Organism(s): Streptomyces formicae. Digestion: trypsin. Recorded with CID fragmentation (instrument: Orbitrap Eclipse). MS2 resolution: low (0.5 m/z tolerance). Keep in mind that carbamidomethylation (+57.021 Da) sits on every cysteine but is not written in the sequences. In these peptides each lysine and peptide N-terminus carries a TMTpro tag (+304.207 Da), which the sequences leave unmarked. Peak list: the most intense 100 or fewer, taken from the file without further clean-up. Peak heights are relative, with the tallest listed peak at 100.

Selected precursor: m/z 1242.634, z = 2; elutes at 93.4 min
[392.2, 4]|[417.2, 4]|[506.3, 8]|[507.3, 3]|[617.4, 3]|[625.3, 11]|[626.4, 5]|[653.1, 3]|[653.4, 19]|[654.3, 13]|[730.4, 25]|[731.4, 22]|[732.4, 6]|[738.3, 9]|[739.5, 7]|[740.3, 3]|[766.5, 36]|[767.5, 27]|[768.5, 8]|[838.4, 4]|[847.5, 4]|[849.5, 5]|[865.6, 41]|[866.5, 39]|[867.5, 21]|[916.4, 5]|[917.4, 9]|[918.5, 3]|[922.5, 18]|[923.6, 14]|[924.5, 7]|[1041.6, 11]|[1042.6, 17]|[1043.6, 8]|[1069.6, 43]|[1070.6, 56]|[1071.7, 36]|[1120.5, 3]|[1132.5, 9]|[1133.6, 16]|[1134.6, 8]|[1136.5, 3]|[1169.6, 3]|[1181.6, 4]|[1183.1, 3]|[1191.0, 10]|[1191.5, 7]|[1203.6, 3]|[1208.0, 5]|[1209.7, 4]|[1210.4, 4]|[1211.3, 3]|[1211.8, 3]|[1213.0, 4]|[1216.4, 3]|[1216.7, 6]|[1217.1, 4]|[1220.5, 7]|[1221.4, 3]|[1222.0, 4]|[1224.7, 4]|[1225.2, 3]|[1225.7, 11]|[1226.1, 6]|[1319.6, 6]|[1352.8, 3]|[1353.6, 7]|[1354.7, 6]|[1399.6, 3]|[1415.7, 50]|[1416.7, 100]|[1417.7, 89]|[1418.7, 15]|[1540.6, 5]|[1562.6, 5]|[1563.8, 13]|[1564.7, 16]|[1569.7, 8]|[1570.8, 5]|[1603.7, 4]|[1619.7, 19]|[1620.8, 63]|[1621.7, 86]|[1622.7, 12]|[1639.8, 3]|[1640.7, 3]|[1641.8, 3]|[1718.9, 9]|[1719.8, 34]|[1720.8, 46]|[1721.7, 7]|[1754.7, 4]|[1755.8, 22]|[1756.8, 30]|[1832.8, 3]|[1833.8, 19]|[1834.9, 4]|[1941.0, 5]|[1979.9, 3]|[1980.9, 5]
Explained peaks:
417.2	y3
617.4	y5
730.4	y6
1132.5	y10
1415.7	y13
1619.7	y15
1718.9	y16
392.2	b1
506.3	b2
653.4	b3
766.5	b4
865.6	b5
922.5	b6
1069.6	b7
1352.8	b10
1639.8	b13
1754.7	b14
847.5	b5-H2O
1621.7	b13-H2O
625.3	a3
738.3	a4
1041.6	a7
507.3	b2 13C
1622.7	b13-H2O 13C
1640.7	b13 13C
Rank 1: SNFIVGFPGESEADLAELER (99%)
Calculated monoisotopic mass: 2483.2505 Da
Bond coverage: 12 of 19
Protein: Ribosomal protein uS12 methylthiotransferase RimO (rimO, A0A291QH62)
Residues: 345-364
Protein's organism: Streptomyces formicae
Observed mass: 2483.253 Da
Stretches of unproven order: P8-E10, S11-A13, A16-E17, L18-R20